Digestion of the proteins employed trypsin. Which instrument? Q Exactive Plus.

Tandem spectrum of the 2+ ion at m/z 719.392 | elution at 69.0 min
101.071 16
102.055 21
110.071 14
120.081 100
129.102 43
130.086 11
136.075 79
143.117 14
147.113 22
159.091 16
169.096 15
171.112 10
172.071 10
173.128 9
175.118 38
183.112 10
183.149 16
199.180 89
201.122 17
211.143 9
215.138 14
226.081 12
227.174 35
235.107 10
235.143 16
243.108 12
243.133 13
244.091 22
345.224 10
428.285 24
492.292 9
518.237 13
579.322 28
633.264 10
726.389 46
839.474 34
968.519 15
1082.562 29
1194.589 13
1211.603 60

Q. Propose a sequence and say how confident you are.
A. IIENELFSFGIR
Est. probability: 0.99

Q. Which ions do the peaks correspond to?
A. E immonium at 102.055; F immonium at 120.081; GI-28 internal at 143.117; GI internal at 171.112; y1 at 175.118; a2 at 199.180; IE-28 internal at 215.138; EN-18 internal at 226.081; b2 at 227.174; FS internal at 235.107; IE internal at 243.133; EN internal at 244.091; y3 at 345.224; y4 at 492.292; y5 at 579.322; y6 at 726.389; y7 at 839.474; y8 at 968.519; y9 at 1082.562; y10 at 1211.603

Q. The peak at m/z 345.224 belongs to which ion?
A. mz=345.224; ion=y3; description=the last 3 residues (GIR), charge 1+

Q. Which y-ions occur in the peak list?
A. y1, y3, y4, y5, y6, y7, y8, y9 and y10.